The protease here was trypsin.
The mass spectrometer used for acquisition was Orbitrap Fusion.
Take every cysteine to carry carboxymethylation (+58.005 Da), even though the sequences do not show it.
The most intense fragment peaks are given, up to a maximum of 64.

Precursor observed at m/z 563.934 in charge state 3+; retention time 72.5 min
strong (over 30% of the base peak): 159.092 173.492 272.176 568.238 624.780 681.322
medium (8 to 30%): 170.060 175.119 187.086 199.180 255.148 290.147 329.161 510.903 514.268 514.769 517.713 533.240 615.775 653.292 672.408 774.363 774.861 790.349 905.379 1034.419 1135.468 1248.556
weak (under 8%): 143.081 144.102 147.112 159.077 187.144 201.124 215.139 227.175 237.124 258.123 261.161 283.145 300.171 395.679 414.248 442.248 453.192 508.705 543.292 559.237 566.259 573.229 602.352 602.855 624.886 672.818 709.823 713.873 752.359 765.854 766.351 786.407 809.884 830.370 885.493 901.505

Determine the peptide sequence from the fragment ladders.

The precursor ion at m/z 563.934 carries charge 3+, so its neutral mass is 1688.780 Da.

y-ion series, C-terminus onward, starting at 19.018 (water plus a proton):
y1 175.119: +156.101 = R
y2 290.147: +115.028 = D
y4 566.259: +276.112 = possibly E + F
y5 653.292: +87.033 = S
y6 790.349: +137.057 = H
y7 905.379: +115.030 = D
y8 1034.419: +129.040 = E
y9 1135.468: +101.049 = T
y10 1248.556: +113.088 = L/I
How far from the last y ion to MH+? 441.23 = a gap of unknown composition

b ladder from the N-terminus, baseline proton = 1.007:
b2 143.081: +142.074 = a gap consistent with A + A
b3 329.161: +186.080 = W
b4 442.248: +113.087 = L/I

Sequence with mass gaps: <gap 142.074>WLLTEDHS<gap 276.112>DR. L stands for leucine or isoleucine, which have the same mass.

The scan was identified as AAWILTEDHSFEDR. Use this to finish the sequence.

Gap 142.074 -> AA (142.074)
Gap 276.112 -> FE (276.111)
The peptide's calculated mass is 1688.779 Da.

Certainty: very strong, 99%
Labelled peaks: 175.119 = y1 | 290.147 = y2 | 566.259 = y4 | 653.292 = y5 | 790.349 = y6 | 395.679 = y6++ | 905.379 = y7 | 453.192 = y7++ | 1034.419 = y8 | 517.713 = y8++ | 1135.468 = y9 | 568.238 = y9++ | 1248.556 = y10 | 624.780 = y10++ | 681.322 = y11++ | 774.363 = y12++ | 809.884 = y13++ | 143.081 = b2 | 329.161 = b3 | 442.248 = b4 | 508.705 = y8-H2O++ | 559.237 = y9-H2O++ | 615.775 = y10-H2O++ | 765.854 = y12-NH3++ | 414.248 = a4 | 187.144 = LT-CO internal | 199.180 = IL-CO internal | 215.139 = LT internal | 227.175 = IL internal | 258.123 = AW internal | 272.176 = WI-CO internal | 300.171 = WI internal | 159.092 = imm W | 766.351 = y12-NH3++ M+1 | 774.861 = y12++ M+1